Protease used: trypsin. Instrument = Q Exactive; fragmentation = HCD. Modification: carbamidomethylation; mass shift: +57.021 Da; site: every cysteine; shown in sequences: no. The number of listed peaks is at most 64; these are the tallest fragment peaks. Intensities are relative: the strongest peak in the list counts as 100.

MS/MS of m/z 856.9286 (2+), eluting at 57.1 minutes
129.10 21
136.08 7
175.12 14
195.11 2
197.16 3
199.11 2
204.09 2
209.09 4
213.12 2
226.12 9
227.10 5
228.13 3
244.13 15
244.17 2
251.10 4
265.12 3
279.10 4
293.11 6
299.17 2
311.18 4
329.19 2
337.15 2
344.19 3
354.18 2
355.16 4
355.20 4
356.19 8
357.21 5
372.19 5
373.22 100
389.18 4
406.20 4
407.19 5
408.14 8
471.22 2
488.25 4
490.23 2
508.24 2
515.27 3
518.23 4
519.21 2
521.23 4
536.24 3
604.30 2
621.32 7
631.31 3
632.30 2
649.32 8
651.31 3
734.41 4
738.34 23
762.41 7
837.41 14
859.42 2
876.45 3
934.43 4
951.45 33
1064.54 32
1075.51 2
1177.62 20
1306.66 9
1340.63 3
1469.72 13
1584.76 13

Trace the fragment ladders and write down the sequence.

The uncharged mass of the precursor at m/z 856.9286 (2+) is 1711.843 Da.

y ions: C-terminus first, starting mass water plus a proton (19.018):
y1 175.12: +156.10 = R
y3 373.22: +198.10 = maybe P + T; order not shown
y4 488.25: +115.03 = D
y5 651.31: +163.06 = Y
y6 738.34: +87.03 = S
y7 837.41: +99.07 = V
y8 951.45: +114.04 = N
y9 1064.54: +113.09 = L/I
y10 1177.62: +113.08 = L/I
y11 1306.66: +129.04 = E
y12 1469.72: +163.06 = Y
y13 1584.76: +115.04 = D
Delta (MH+ - last y): 128.09 = K

b ions in order from the N-terminus, measured from a proton (1.007):
b2 244.13: +243.12 = maybe D + K, or R + S; order not shown
b3 407.19: +163.06 = Y
b4 536.24: +129.05 = E
b5 649.32: +113.08 = L/I
b6 762.41: +113.09 = L/I
b7 876.45: +114.04 = N
b 1340.63: +464.18 = an open gap
What remains between the final b ion and the whole peptide (MH+, less water)? 354.21 = an open gap

Result: KDYELLNVSYD[gap 198.10]R, incomplete where a mass is shown. I and L are not distinguished.

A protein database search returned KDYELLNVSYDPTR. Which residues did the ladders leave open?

198.10: PT, 198.100 by calculation
Peptide mass: 1711.842 Da (calculated).

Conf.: very high
Ions assigned: 136.08 (immonium Y), 175.12 (y1), 199.11 (int PT), 226.12 (b2-H2O), 227.10 (b2-NH3), 228.13 (int LN), 244.13 (b2), 251.10 (int SY), 265.12 (int YE-CO), 279.10 (int DY), 293.11 (int YE), 356.19 (y3-NH3), 373.22 (y3), 389.18 (b3-H2O), 406.20 (int YEL), 407.19 (b3), 408.14 (int DYE), 471.22 (y4-NH3), 488.25 (y4), 508.24 (a4), 518.23 (b4-H2O), 519.21 (b4-NH3), 521.23 (int DYEL), 536.24 (b4), 604.30 (b10-H2O^2), 621.32 (a5), 631.31 (b5-H2O), 649.32 (b5), 651.31 (y5), 734.41 (a6), 738.34 (y6), 762.41 (b6), 837.41 (y7), 859.42 (b7-NH3), 876.45 (b7), 934.43 (y8-NH3), 951.45 (y8), 1064.54 (y9), 1177.62 (y10), 1306.66 (y11), 1340.63 (b11), 1469.72 (y12), 1584.76 (y13)